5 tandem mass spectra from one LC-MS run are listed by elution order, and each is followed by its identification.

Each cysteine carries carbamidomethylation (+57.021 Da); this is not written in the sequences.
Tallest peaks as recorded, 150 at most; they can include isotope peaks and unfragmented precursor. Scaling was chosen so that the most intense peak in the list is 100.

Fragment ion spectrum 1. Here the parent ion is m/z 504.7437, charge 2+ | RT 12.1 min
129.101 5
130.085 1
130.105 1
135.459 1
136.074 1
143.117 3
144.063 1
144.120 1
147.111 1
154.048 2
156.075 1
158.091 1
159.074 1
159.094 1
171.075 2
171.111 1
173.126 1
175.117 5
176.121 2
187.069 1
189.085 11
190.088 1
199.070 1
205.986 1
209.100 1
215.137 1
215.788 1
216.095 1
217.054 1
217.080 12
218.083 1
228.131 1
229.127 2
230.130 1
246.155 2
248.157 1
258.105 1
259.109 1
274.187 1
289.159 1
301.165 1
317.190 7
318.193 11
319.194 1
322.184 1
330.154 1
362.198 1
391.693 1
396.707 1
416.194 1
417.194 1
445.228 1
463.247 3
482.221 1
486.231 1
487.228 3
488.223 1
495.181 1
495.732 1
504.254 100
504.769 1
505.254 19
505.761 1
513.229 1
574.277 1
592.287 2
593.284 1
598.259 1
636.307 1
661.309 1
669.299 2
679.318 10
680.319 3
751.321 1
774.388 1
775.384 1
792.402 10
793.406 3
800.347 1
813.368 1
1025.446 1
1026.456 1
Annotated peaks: y1 +K at 147.111 | y2 +T at 248.157 | y3 +N at 362.198 | y4 +T at 463.247 | y5 +E at 592.287 | y6 +S at 679.318 | y7 +L at 792.402 | y7++ at 396.707 | b2 +SE at 217.080 | y1-H2O at 129.101 | y1-NH3 at 130.085 | y5-H2O at 574.277 | y6-H2O at 661.309 | y7-H2O at 774.388 | b2-H2O at 199.070 | a2 at 189.085 | parent-H2O++ at 495.732 | internal TN at 216.095 | y1-H2O 13C at 130.105 | a2 13C at 190.088 | b2 13C at 218.083 | y6 13C at 680.319 | y7 13C at 793.406
Proposed peptide: SELSETNTK, confident, 99%
Monoisotopic mass: 1007.4771 Da
Precursor error: -4.2 ppm
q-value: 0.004

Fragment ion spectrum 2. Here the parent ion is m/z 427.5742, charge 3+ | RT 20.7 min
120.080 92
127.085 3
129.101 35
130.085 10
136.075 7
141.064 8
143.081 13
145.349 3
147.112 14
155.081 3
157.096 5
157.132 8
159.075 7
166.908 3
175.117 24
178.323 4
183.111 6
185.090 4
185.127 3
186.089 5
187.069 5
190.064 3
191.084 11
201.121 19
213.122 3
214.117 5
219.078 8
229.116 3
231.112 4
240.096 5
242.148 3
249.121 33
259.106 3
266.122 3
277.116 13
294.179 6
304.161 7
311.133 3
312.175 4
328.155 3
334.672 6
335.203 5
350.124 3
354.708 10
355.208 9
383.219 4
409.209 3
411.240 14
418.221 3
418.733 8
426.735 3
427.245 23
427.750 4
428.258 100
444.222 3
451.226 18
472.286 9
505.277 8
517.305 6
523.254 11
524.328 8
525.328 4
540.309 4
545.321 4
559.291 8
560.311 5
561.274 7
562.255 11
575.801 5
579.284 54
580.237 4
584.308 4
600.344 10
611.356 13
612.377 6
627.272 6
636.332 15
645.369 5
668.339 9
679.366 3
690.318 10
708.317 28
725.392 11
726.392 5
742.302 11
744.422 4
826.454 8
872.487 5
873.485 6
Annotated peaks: y1 +R at 175.117 | y4 +QTL at 517.305 | y5 +Q at 645.369 | y6 +V at 744.422 | y7 +Q at 872.487 | y8++ +H at 505.277 | y10++ +SA at 584.308 | b2 +LS at 201.121 | b4 +AH at 409.209 | b6 +QV at 636.332 | y10-NH3++ at 575.801 | b2-H2O at 183.111
Proposed peptide: LSAHQVQQTLR, probable, 90%
Monoisotopic mass: 1279.6997 Da
Precursor error: +0.8 ppm
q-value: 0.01

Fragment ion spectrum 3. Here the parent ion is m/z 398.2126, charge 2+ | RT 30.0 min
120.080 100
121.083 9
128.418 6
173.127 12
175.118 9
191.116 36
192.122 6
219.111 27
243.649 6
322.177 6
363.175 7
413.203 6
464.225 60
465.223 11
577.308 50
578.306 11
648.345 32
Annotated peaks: y1 +R at 175.118 | y3 +GM at 363.175 | y4 +T at 464.225 | y5 +I at 577.308 | y6 +A at 648.345 | b2 +FA at 219.111 | a2 at 191.116 | F immonium at 120.080 | F immonium 13C at 121.083 | y5 13C at 578.306
Proposed peptide: FAITGMR, probable, 90%
Monoisotopic mass: 794.4109 Da
Precursor error: -0.3 ppm
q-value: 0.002

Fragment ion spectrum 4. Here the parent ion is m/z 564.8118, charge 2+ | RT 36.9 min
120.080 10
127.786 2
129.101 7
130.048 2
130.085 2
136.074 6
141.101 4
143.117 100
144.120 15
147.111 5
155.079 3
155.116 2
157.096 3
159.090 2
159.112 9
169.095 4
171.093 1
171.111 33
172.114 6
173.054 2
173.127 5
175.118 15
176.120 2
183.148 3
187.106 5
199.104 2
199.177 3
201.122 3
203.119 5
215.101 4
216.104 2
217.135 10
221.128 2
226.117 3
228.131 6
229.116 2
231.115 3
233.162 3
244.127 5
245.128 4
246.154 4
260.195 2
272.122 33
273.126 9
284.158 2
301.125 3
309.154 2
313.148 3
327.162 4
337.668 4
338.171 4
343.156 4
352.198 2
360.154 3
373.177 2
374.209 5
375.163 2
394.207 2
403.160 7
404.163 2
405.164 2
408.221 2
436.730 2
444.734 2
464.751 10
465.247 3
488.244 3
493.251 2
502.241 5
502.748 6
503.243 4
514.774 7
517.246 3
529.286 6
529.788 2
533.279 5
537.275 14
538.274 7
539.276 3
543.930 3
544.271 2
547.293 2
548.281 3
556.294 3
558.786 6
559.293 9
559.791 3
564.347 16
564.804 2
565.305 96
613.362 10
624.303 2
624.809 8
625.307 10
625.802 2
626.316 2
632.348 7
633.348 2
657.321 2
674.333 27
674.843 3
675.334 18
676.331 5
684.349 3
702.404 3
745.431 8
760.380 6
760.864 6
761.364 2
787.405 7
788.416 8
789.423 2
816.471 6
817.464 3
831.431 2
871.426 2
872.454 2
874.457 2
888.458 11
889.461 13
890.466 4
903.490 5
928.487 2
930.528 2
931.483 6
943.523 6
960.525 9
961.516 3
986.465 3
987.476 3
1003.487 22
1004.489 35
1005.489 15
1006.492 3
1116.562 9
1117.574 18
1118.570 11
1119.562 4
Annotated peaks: y1 +R at 175.118 | y5 at 533.279 | y6 +V at 632.348 | y7 +L at 745.431 | y8 +A at 816.471 | y9 +S at 903.490 | y10 +G at 960.525 | y11++ +P at 529.286 | b2 +AP at 169.095 | b3 +G at 226.117 | b4 +S at 313.148 | a2 at 141.101 | parent-NH3++ at 556.294 | parent++ at 564.804 | y1 13C at 176.120 | y11++ 13C at 529.788 | y6 13C at 633.348
Proposed peptide: APGSALVAVMGR, probable, 90%
Monoisotopic mass: 1127.6121 Da
Precursor error: -2.7 ppm
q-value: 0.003

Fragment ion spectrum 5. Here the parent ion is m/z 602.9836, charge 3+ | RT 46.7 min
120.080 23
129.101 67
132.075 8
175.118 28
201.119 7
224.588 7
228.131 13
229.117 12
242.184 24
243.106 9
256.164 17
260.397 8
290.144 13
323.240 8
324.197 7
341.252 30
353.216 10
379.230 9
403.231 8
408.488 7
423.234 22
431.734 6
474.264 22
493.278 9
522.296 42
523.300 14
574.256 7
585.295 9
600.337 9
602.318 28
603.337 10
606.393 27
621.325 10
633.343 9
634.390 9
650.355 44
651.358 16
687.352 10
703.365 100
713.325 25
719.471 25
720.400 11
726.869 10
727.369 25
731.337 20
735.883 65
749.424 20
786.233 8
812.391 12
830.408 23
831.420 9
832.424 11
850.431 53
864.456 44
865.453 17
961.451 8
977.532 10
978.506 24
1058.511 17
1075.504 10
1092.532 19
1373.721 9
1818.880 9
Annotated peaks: y1 +R at 175.118 | y3 +FT at 423.234 | y4 +V at 522.296 | y5 +Q at 650.355 | y6 +V at 749.424 | y7 +D at 864.456 | y8 +I at 977.532 | b8 at 731.337 | b9 +V at 830.408 | b11 +ID at 1058.511 | y5-NH3 at 633.343 | b8-H2O at 713.325 | b9-H2O at 812.391 | a3 at 256.164 | internal VQVF at 474.264 | F immonium at 120.080 | y4 13C at 523.300 | y5 13C at 651.358 | y7 13C at 865.453
Proposed peptide: VPSGMTGTVIDVQVFTR, confident, 99%
Monoisotopic mass: 1805.9346 Da
Precursor error: -3.1 ppm
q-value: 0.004

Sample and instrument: Cleaved with trypsin. Run on Orbitrap Exploris 480, fragmented with HCD.